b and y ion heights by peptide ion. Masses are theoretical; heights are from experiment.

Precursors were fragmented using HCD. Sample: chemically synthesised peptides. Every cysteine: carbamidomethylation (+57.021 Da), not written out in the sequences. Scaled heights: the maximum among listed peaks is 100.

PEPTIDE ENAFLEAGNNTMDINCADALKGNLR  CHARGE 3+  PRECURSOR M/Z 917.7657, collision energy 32
175.119|41.8% y1, 244.093|74.4% b2, 288.203|15.0% y2, 315.130|100.0% b3, 459.267|93.9% y4
559.293|16.2% y10^2+, 575.282|19.3% b5, 587.362|40.7% y5, 616.314|16.9% y11^2+, 672.856|20.7% y12^2+
700.446|23.7% y6, 730.370|16.3% y13^2+, 771.484|60.3% y7, 846.414|19.7% y15^2+, 886.510|38.6% y8
957.548|44.6% y9, 988.967|33.8% y18^2+, 1024.486|48.2% y19^2+, 1089.007|28.9% y20^2+, 1117.578|40.2% y10
1231.621|83.2% y11, 1344.705|30.1% y12, 1459.732|44.9% y13, 1590.773|18.9% y14

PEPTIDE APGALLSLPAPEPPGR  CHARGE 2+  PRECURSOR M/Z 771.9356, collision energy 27
169.097|1.3% b2, 175.119|0.5% y1, 226.119|6.6% b3, 232.140|0.4% y2, 297.156|8.2% b4
329.193|1.1% y3, 410.240|12.2% b5, 410.719|0.5% y8^2+, 426.246|20.4% y4, 523.324|13.1% b6
555.289|0.4% y5, 610.356|7.6% b7, 723.440|17.1% b8, 736.417|4.9% y15^2+, 820.431|100.0% y8
891.530|2.5% b10, 933.515|13.4% y9, 1020.547|31.6% y10, 1117.625|4.4% b12, 1133.631|18.9% y11
1246.715|8.1% y12, 1317.753|0.9% y13, 1374.774|3.7% y14

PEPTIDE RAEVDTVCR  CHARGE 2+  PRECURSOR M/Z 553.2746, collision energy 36
175.119|86.1% y1, 228.146|3.3% b2, 335.150|9.9% y2, 357.188|18.6% b3, 456.257|9.0% b4
535.266|100.0% y4, 571.283|88.4% b5, 650.293|15.6% y5, 672.331|44.2% b6, 749.361|21.3% y6
771.400|41.1% b7, 878.404|20.3% y7, 931.430|13.4% b8, 949.441|50.3% y8

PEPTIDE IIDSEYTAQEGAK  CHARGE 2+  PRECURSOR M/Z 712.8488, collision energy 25
147.113|2.6% y1, 218.150|1.4% y2, 227.175|45.0% b2, 275.171|6.7% y3, 342.202|21.2% b3
404.214|6.6% y4, 429.234|6.1% b4, 434.214|0.3% y8^2+, 532.273|7.0% y5, 542.251|0.9% y10^2+
558.277|7.9% b5, 599.765|1.6% y11^2+, 603.310|15.4% y6, 656.307|5.6% y12^2+, 704.357|34.4% y7
721.340|3.6% b6, 822.388|1.6% b7, 867.421|45.3% y8, 893.425|0.9% b8, 996.463|13.7% y9
1021.484|0.8% b9, 1083.495|22.9% y10, 1150.526|0.9% b10, 1198.522|100.0% y11, 1207.548|0.2% b11
1278.585|0.5% b12, 1311.606|6.6% y12

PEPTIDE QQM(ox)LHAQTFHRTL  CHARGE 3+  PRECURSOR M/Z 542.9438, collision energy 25
132.102|7.3% y1, 257.124|7.7% b2, 263.658|19.8% y4^2+, 337.193|7.1% y5^2+, 363.174|6.0% b6^2+
387.716|8.3% y6^2+, 389.251|17.9% y3, 451.746|6.8% y7^2+, 477.727|16.4% b8^2+, 487.264|72.7% y8^2+
526.310|69.8% y4, 555.794|89.1% y9^2+, 612.336|49.6% y10^2+, 673.378|38.5% y5, 685.854|100.0% y11^2+
749.883|10.5% y12^2+, 774.426|51.1% y6, 902.484|21.1% y7

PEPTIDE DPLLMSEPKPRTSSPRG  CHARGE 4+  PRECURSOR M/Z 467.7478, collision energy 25
213.087|15.1% b2, 326.171|14.8% b3, 361.540|17.5% y10^3+, 429.233|11.4% y8^2+, 433.565|9.3% y12^3+
477.245|66.7% y13^3+, 514.940|100.0% y14^3+, 541.807|16.9% y10^2+, 552.635|65.5% y15^3+, 649.844|19.0% y12^2+
715.364|19.6% y13^2+

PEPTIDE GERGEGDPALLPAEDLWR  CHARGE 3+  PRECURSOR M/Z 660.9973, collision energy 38
175.119|28.1% y1, 187.071|2.6% b2, 343.172|2.2% b3, 351.146|1.8% b7^2+, 361.198|4.1% y2
399.672|7.4% b8^2+, 435.191|10.2% b9^2+, 443.725|18.2% y7^2+, 474.282|25.4% y3, 491.733|4.5% b10^2+
529.237|3.0% b5, 589.309|11.8% y4, 701.285|82.7% b7, 718.352|14.0% y5, 789.389|28.5% y6
869.375|47.8% b9, 886.442|100.0% y7, 982.459|28.5% b10, 999.526|8.9% y8, 1095.543|5.0% b11
1112.610|2.2% y9

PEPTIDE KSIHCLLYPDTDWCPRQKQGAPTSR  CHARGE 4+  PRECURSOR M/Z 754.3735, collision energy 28
175.119|10.6% y1, 370.200|13.5% b6^2+, 426.742|27.5% b7^2+, 460.251|6.9% y4, 466.277|5.0% b4
508.273|32.3% b8^2+, 524.600|4.9% y13^3+, 588.310|3.3% y6, 596.625|2.7% y15^3+, 613.342|21.2% y11^2+
626.308|3.2% b5, 664.837|3.4% b11^2+, 667.318|73.7% y17^3+, 693.357|14.4% y12^2+, 721.673|17.4% y18^3+
722.350|20.9% b12^2+, 739.392|12.6% b6, 759.367|4.2% y19^3+, 786.397|37.8% y13^2+, 843.910|15.1% y14^2+
850.406|3.5% y21^3+, 852.476|33.5% b7, 894.434|26.2% y15^2+, 896.092|3.6% y22^3+, 951.947|23.0% y16^2+
1000.474|100.0% y17^2+, 1015.539|22.4% b8, 1082.005|14.4% y18^2+

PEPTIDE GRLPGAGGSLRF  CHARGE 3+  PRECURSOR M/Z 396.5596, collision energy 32
166.086|22.8% y1, 214.130|21.1% b2, 261.655|5.4% y4^2+, 276.666|3.7% b6^2+, 322.187|21.2% y2
327.214|27.2% b3, 435.271|35.9% y3, 481.288|100.0% b5, 522.303|35.0% y4, 552.325|25.2% b6
579.325|34.0% y5, 609.347|8.2% b7, 636.346|75.5% y6, 707.383|7.0% y7, 764.405|9.1% y8

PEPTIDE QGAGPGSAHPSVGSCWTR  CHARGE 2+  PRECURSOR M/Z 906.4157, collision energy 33
175.119|5.9% y1, 186.087|0.9% b2, 257.124|1.3% b3, 276.167|2.1% y2, 314.146|0.9% b4
462.246|1.2% y3, 525.245|1.2% y9^2+, 593.775|4.1% y10^2+, 622.277|2.5% y4, 626.289|2.1% b8
629.293|0.9% y11^2+, 672.809|1.1% y12^2+, 709.309|1.4% y5, 749.846|13.6% y14^2+, 763.348|10.4% b9
766.330|13.5% y6, 778.357|13.6% y15^2+, 813.876|6.1% y16^2+, 842.386|5.3% y17^2+, 865.398|7.4% y7
952.431|6.6% y8, 1046.501|0.9% b12, 1049.483|100.0% y9, 1186.542|19.7% y10, 1257.579|7.5% y11
1344.611|3.4% y12, 1401.633|2.7% y13, 1498.686|2.7% y14

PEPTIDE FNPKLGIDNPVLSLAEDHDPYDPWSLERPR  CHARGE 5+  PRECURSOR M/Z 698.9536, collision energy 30
175.119|1.5% y1, 214.640|3.2% y3^2+, 262.119|37.0% b2, 272.172|3.3% y2, 428.273|1.9% y3
443.245|1.5% b8^2+, 500.267|11.6% b9^2+, 520.785|100.0% y8^2+, 548.793|8.7% b10^2+, 556.602|5.0% y13^3+
578.299|2.7% y9^2+, 594.945|4.5% y14^3+, 598.327|3.0% b11^2+, 600.350|3.4% b5, 637.959|2.9% y15^3+
657.372|2.7% b6, 661.638|16.3% y16^3+, 708.357|50.1% y11^2+, 728.343|46.0% y18^3+, 765.870|10.0% y12^2+
766.038|86.1% y19^3+, 770.456|3.0% b7, 799.061|12.1% y20^3+, 831.412|22.5% y21^3+, 834.400|11.2% y13^2+
869.426|5.0% y22^3+, 885.483|7.8% b8, 891.913|6.3% y14^2+, 956.435|7.2% y15^2+, 964.470|1.9% y25^3+
991.953|9.6% y16^2+, 999.526|26.4% b9, 1002.165|2.9% y26^3+, 1040.564|6.3% y8, 1048.495|2.4% y17^2+
1092.011|9.2% y18^2+, 1148.553|6.4% y19^2+, 1246.614|2.3% y21^2+, 1415.707|2.2% y11

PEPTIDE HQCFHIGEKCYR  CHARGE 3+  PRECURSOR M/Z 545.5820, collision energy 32
175.119|13.8% y1, 266.125|13.7% b2, 313.658|3.3% y4^2+, 338.182|4.6% y2, 355.645|53.2% b5^2+
406.690|12.5% y6^2+, 412.187|4.9% b6^2+, 426.155|3.3% b3, 440.698|3.8% b7^2+, 463.232|18.0% y7^2+
498.213|11.6% y3, 505.219|2.8% b8^2+, 531.761|10.6% y8^2+, 569.267|1.7% b9^2+, 573.224|22.6% b4
605.295|4.1% y9^2+, 626.308|19.6% y4, 685.311|29.6% y10^2+, 710.283|30.6% b5, 749.340|14.0% y11^2+
755.350|12.5% y5, 812.372|100.0% y6, 823.367|1.7% b6, 925.456|32.0% y7, 1062.515|5.5% y8

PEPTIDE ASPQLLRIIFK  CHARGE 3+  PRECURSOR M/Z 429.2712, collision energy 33
147.113|100.0% y1, 159.076|45.0% b2, 204.136|15.3% y3^2+, 294.181|77.0% y2, 451.813|34.0% y7^2+
515.842|31.1% y8^2+, 564.369|63.0% y9^2+, 789.535|35.4% y6, 902.619|78.2% y7, 1030.677|32.5% y8

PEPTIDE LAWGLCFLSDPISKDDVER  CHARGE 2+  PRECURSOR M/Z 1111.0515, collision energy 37
175.119|19.1% y1, 304.162|4.4% y2, 403.230|23.3% y3, 428.229|23.3% b4, 518.257|27.7% y4
541.313|7.3% b5, 633.284|5.7% y5, 761.379|7.0% y6, 840.898|2.4% y14^2+, 848.411|14.3% y7
848.412|14.3% b7, 961.495|5.3% y8, 961.496|5.3% b8, 1058.548|100.0% y9, 1173.575|8.9% y10
1260.607|20.9% y11, 1260.608|20.9% b11, 1373.691|10.2% y12, 1373.692|10.2% b12, 1520.759|5.9% y13
1680.790|5.7% y14